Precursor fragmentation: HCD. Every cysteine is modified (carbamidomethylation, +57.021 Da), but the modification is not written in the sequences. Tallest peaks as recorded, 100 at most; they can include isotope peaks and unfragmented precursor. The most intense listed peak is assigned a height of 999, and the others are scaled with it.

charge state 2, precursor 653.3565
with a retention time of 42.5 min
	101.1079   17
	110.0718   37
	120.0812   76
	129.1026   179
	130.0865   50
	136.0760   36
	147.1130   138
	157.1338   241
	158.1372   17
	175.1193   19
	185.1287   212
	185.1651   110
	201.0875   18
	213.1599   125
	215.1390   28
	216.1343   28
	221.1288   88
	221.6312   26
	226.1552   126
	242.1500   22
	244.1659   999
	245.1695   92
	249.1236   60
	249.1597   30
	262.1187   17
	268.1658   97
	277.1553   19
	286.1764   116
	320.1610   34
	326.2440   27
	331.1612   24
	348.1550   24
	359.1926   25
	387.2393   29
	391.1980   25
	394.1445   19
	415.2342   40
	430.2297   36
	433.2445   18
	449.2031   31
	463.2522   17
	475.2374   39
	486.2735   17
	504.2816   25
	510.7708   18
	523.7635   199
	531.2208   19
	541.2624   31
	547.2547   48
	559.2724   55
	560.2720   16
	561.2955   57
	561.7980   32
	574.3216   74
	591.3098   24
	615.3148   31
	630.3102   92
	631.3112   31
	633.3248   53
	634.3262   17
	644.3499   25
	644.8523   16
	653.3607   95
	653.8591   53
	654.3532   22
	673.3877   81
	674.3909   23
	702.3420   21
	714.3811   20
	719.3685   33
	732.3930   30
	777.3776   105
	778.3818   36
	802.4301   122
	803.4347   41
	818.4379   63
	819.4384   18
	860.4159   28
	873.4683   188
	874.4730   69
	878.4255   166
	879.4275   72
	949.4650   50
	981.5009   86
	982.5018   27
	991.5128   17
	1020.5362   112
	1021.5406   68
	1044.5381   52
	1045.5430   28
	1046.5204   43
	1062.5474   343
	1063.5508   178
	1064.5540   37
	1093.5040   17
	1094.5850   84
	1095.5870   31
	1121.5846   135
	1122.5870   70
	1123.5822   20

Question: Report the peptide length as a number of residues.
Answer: Length: 12 residues.

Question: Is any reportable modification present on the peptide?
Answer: No modifications to list.

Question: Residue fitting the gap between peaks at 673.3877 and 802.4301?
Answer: The interval measures 129.0424 and matches glutamate (E), residue mass 129.0426.

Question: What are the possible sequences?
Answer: ALTFAEVSKDPK
Estimated confidence: 99%

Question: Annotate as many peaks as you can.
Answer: imm. K at 101.1079; imm. F at 120.0812; y1-H2O at 129.1026; y1-NH3 at 130.0865; y1 at 147.1130; a2 at 157.1338; a2 13C at 158.1372; b2 at 185.1287; internal AE at 201.0875; internal LT at 215.1390; internal SK at 216.1343; internal TF-CO at 221.1288; y2-H2O at 226.1552; y2 at 244.1659; y2 13C at 245.1695; internal TF at 249.1236; b3-H2O at 268.1658; b3 at 286.1764; internal TFA at 320.1610; internal SKD at 331.1612; internal FAE at 348.1550; y3 at 359.1926; b4-H2O at 415.2342; internal VSKD at 430.2297; b4 at 433.2445; internal TFAE at 449.2031; b5-H2O at 486.2735; b5 at 504.2816; y9²⁺ at 510.7708; y10²⁺ at 561.2955; y10²⁺ 13C at 561.7980; y5 at 574.3216; b6-H2O at 615.3148; b6 at 633.3248; b6 13C at 634.3262; precursor-H2O²⁺ at 644.3499; precursor-H2O²⁺ 13C at 644.8523; precursor²⁺ at 653.3607; precursor²⁺ 13C at 653.8591; y6 at 673.3877; y6 13C at 674.3909; b7-H2O at 714.3811; b7 at 732.3930; y7 at 802.4301; y7 13C at 803.4347; y8 at 873.4683; y8 13C at 874.4730; y9 at 1020.5362; y9 13C at 1021.5406; b10-H2O at 1044.5381; b10-H2O 13C at 1045.5430; b10 at 1062.5474; b10 13C at 1063.5508; b10 13C2 at 1064.5540; y10 at 1121.5846; y10 13C at 1122.5870; y10 13C2 at 1123.5822
Probably mixed in: IVIYVQQTTNK, charge 2, m/z 653.87; its peaks: b2 at 213.1599; b3 at 326.2440; y4 at 463.2522; y5 at 591.3098; y6 at 719.3685; y7 at 818.4379; y8 at 981.5009; y9 at 1094.5850